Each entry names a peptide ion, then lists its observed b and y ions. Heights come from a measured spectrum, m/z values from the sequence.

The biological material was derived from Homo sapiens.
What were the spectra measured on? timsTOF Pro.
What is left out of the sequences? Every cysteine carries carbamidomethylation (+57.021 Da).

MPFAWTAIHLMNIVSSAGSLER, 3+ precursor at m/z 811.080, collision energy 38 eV
```
• 229.1005 — 1000 (b2);
• 304.1616 — 303 (y2);
• 376.1689 — 607 (b3);
• 447.2061 — 405 (b4);
• 453.2380 — 440 (y9^2);
• 528.2602 — 637 (b9^2);
• 561.2991 — 571 (y5);
• 584.8022 — 54 (b10^2);
• 632.3362 — 369 (y6);
• 707.3439 — 476 (b12^2);
• 719.3682 — 440 (y7);
• 757.3932 — 411 (y14^2);
• 763.8860 — 827 (b13^2);
• 805.3702 — 173 (b7);
• 806.4003 — 310 (y8);
• 813.4202 — 500 (b14^2);
• 813.9352 — 607 (y15^2);
• 849.4538 — 256 (y16^2);
• 899.9777 — 500 (y17^2);
• 905.4687 — 280 (y9);
• 918.4542 — 280 (b8);
• 993.0173 — 679 (y18^2);
• 1018.5527 — 238 (y10);
• 1028.5359 — 339 (y19^2);
• 1055.5132 — 476 (b9);
• 1102.0701 — 125 (y20^2);
• 1132.5957 — 214 (y11)
```

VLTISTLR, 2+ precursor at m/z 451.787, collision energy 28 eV
```
• 213.1598 — 271 (b2);
• 314.2074 — 486 (b3);
• 389.2507 — 531 (y3);
• 476.2827 — 898 (y4);
• 589.3668 — 695 (y5);
• 690.4145 — 853 (y6);
• 803.4985 — 1000 (y7)
```

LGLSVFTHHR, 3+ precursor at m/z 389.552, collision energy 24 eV
```
• 312.1779 — 181 (y2);
• 442.2303 — 319 (y7^2);
• 449.2368 — 1000 (y3);
• 498.7723 — 403 (y8^2);
• 550.2845 — 311 (y4);
• 697.3528 — 335 (y5);
• 796.4213 — 141 (y6);
• 883.4533 — 274 (y7)
```